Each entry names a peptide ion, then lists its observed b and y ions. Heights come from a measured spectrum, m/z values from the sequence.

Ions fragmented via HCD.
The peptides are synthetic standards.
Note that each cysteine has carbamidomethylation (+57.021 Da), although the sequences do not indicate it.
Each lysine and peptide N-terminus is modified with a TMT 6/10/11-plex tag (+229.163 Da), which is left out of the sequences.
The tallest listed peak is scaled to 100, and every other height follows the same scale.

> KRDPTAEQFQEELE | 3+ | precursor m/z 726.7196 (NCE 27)
#1 148.0604 : 27.47% <y(1)>
#2 261.1445 : 39.57% <y(2)>
#3 372.2682 : 1.10% <b(2)^2+>
#4 390.1871 : 3.30% <y(3)>
#5 429.7817 : 18.68% <b(3)^2+>
#6 519.2297 : 2.20% <y(4)>
#7 528.8319 : 2.20% <b(5)^2+>
#8 564.3505 : 4.40% <b(6)^2+>
#9 628.8718 : 16.48% <b(7)^2+>
#10 647.2883 : 1.10% <y(5)>
#11 692.9011 : 30.77% <b(8)^2+>
#12 766.4353 : 35.17% <b(9)^2+>
#13 830.4646 : 45.04% <b(10)^2+>
#14 858.5562 : 8.79% <b(3)>
#15 894.9859 : 42.84% <b(11)^2+>
#16 959.5071 : 100.00% <b(12)^2+>
#17 1016.0492 : 9.89% <b(13)^2+>

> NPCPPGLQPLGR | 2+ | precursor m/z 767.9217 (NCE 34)
#1 175.1190 : 14.00% <y(1)>
#2 232.1404 : 3.00% <y(2)>
#3 344.2131 : 100.00% <b(1)>
#4 345.2245 : 7.00% <y(3)>
#5 419.2507 : 4.00% <y(8)^2+>
#6 441.2659 : 5.00% <b(2)>
#7 442.2773 : 12.00% <y(4)>
#8 467.7771 : 18.99% <y(9)^2+>
#9 570.3358 : 5.00% <y(5)>
#10 596.3188 : 3.00% <y(11)^2+>
#11 601.2966 : 36.01% <b(3)>
#12 740.4413 : 5.00% <y(7)>
#13 837.4941 : 11.00% <y(8)>
#14 852.4235 : 7.00% <b(6)>
#15 934.5469 : 43.99% <y(9)>
#16 965.5076 : 9.00% <b(7)>
#17 1093.5662 : 11.00% <b(8)>
#18 1094.5775 : 9.00% <y(10)>
#19 1191.6302 : 60.01% <y(11)>

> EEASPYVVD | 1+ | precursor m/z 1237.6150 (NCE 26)
#1 359.2128 : 5.00% <b(1)>
#2 488.2554 : 12.00% <b(2)>
#3 559.2925 : 22.00% <b(3)>
#4 592.2977 : 8.00% <y(5)>
#5 646.3245 : 81.01% <b(4)>
#6 679.3297 : 2.00% <y(6)>
#7 743.3773 : 2.00% <b(5)>
#8 879.4094 : 1.00% <y(8)>
#9 906.4406 : 38.99% <b(6)>
#10 1005.5090 : 93.02% <b(7)>
#11 1104.5775 : 100.00% <b(8)>

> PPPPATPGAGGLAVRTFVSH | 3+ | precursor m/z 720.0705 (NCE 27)
#1 156.0768 : 52.93% <y(1)>
#2 243.1088 : 47.07% <y(2)>
#3 342.1772 : 5.88% <y(3)>
#4 572.3171 : 5.88% <y(11)^2+>
#5 607.8356 : 5.88% <y(12)^2+>
#6 684.8727 : 100.00% <y(14)^2+>
#7 689.4184 : 35.30% <b(5)>
#8 735.3966 : 11.77% <y(15)^2+>
#9 790.4661 : 82.37% <b(6)>
#10 845.4628 : 5.88% <y(7)>
#11 909.0172 : 11.77% <b(17)^2+>
#12 916.4999 : 23.54% <y(8)>
#13 944.5403 : 11.77% <b(8)>
#14 958.5514 : 41.19% <b(18)^2+>
#15 1002.0674 : 52.93% <b(19)^2+>
#16 1086.6055 : 5.88% <y(10)>
#17 1143.6270 : 17.65% <y(11)>
#18 1271.6855 : 5.88% <y(13)>
#19 1368.7383 : 17.65% <y(14)>

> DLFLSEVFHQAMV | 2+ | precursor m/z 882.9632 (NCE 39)
#1 249.1267 : 5.00% <y(2)>
#2 345.1971 : 27.00% <b(1)>
#3 458.2812 : 24.00% <b(2)>
#4 585.2814 : 4.00% <y(5)>
#5 605.3496 : 49.00% <b(3)>
#6 659.3557 : 12.00% <b(9)^2+>
#7 718.4337 : 40.99% <b(4)>
#8 723.3849 : 14.00% <b(10)^2+>
#9 758.9035 : 3.00% <b(11)^2+>
#10 805.4657 : 29.00% <b(5)>
#11 934.5083 : 100.00% <b(6)>
#12 1033.5768 : 64.01% <b(7)>
#13 1180.6451 : 37.99% <b(8)>

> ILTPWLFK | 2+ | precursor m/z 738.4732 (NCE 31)
#1 343.2543 : 52.00% <b(1)>
#2 376.2757 : 23.00% <y(1)>
#3 456.3383 : 48.00% <b(2)>
#4 460.2838 : 4.00% <y(5)^2+>
#5 510.8076 : 2.00% <y(6)^2+>
#6 523.3442 : 27.00% <y(2)>
#7 557.3860 : 85.01% <b(3)>
#8 636.4282 : 18.01% <y(3)>
#9 822.5075 : 8.00% <y(4)>
#10 840.5181 : 9.00% <b(5)>
#11 919.5603 : 100.00% <y(5)>
#12 953.6022 : 12.00% <b(6)>
#13 1020.6080 : 28.00% <y(6)>
#14 1100.6705 : 7.00% <b(7)>
#15 1133.6920 : 34.01% <y(7)>

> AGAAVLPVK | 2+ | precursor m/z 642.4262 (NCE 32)
#1 301.2073 : 21.00% <b(1)>
#2 358.2288 : 10.00% <b(2)>
#3 376.2757 : 31.01% <y(1)>
#4 429.2659 : 21.00% <b(3)>
#5 475.3441 : 3.00% <y(2)>
#6 500.3030 : 30.00% <b(4)>
#7 572.3969 : 100.00% <y(3)>
#8 599.3714 : 58.01% <b(5)>
#9 685.4810 : 38.99% <y(4)>
#10 712.4555 : 66.99% <b(6)>
#11 784.5494 : 12.00% <y(5)>
#12 809.5082 : 2.00% <b(7)>
#13 855.5865 : 11.00% <y(6)>
#14 908.5767 : 9.00% <b(8)>
#15 926.6236 : 5.00% <y(7)>
#16 983.6451 : 14.00% <y(8)>

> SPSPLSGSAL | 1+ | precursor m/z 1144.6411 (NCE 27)
#1 317.2022 : 42.99% <b(1)>
#2 414.2550 : 1.00% <b(2)>
#3 434.2245 : 3.00% <y(5)>
#4 501.2870 : 58.98% <b(3)>
#5 598.3398 : 2.00% <b(4)>
#6 644.3614 : 50.00% <y(7)>
#7 711.4238 : 49.00% <b(5)>
#8 731.3934 : 3.00% <y(8)>
#9 798.4559 : 43.99% <b(6)>
#10 828.4462 : 100.00% <y(9)>
#11 855.4774 : 23.00% <b(7)>
#12 942.5094 : 37.99% <b(8)>
#13 1013.5465 : 56.98% <b(9)>

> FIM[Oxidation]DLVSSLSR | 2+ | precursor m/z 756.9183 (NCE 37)
#1 175.1190 : 44.43% <y(1)>
#2 262.1510 : 5.55% <y(2)>
#3 375.2350 : 5.55% <y(3)>
#4 377.2386 : 88.87% <b(1)>
#5 462.2671 : 11.11% <y(4)>
#6 490.3227 : 38.89% <b(2)>
#7 549.2991 : 11.11% <y(5)>
#8 648.3675 : 11.11% <y(6)>
#9 752.3850 : 27.78% <b(4)>
#10 761.4516 : 100.00% <y(7)>
#11 865.4691 : 16.66% <b(5)>
#12 876.4785 : 22.22% <y(8)>
#13 964.5375 : 5.55% <b(6)>